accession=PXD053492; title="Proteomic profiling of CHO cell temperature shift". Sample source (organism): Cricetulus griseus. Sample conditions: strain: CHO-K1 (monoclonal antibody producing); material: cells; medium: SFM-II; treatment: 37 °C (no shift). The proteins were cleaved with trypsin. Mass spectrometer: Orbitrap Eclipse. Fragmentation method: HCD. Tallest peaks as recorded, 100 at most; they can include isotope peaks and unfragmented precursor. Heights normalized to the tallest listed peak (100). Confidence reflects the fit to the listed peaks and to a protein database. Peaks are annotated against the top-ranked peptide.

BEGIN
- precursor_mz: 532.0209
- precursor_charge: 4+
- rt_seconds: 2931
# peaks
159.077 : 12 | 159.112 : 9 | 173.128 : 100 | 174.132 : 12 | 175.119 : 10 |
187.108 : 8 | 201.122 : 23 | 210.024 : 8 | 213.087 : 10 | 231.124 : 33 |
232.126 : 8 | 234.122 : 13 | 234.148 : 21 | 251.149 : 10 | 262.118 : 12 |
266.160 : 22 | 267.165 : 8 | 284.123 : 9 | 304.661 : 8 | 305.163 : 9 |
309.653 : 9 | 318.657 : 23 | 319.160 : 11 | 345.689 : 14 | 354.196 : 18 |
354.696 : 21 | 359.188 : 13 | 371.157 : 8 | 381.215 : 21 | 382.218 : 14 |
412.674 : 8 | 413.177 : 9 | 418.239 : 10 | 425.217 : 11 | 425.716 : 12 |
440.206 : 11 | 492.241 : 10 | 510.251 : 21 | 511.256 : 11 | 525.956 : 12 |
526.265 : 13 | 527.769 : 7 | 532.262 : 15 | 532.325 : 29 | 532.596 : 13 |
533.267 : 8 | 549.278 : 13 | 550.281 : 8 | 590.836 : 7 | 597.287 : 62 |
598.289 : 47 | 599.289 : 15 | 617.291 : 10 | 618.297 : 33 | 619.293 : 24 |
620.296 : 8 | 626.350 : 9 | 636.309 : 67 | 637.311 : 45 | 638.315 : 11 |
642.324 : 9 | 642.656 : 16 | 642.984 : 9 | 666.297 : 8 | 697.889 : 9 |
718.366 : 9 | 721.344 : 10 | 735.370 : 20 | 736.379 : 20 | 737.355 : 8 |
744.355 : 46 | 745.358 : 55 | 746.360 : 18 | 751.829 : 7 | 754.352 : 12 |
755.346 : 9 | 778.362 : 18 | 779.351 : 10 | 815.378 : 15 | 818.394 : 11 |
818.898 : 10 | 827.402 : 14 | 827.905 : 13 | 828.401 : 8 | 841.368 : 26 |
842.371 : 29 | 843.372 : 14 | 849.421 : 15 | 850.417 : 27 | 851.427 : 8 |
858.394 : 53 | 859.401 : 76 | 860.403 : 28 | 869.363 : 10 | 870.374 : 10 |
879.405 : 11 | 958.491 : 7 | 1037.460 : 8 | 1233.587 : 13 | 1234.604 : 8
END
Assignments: 721.344 = y6+ | 778.362 = y7+ +G | 879.405 = y8+ +T | 440.206 = y8++ | 1037.460 = y10+ +SA | 1233.587 = y12+ +PV | 617.291 = y12++ | 827.402 = y15++ +EYK | 642.324 = y18+++ +TGI | 201.122 = b2+ +SL | 359.188 = b4+ +TG | 187.108 = y3-NH3++ | 754.352 = y14-NH3++ | 818.394 = y15-H2O++ | 859.401 = b17-H2O++ | 173.128 = a2+ | 527.769 = prec-NH3++++ | 174.132 = a2+ isotope | 642.656 = y18+++ isotope | 642.984 = y18+++ 2nd isotope | 818.898 = y15-H2O++ isotope | 827.905 = y15++ isotope | 828.401 = y15++ 2nd isotope
Likeliest peptide: SLTGIEYKPVSATGSEDKDK (high, 99%)
Formula: C91H149N23O35; Precursor mass error: -1.9 ppm; Precursor neutral mass: 2124.054 Da
Looks chimeric with: KHPDASVNFSEFSK (3+), giving 266.160 = b2+ | 381.215 = y3+ | 510.251 = y4+ | 549.278 = b5+ | 597.287 = y5+ | 636.309 = b6+ | 744.355 = y6+ | 849.421 = b8+ | 858.394 = y7+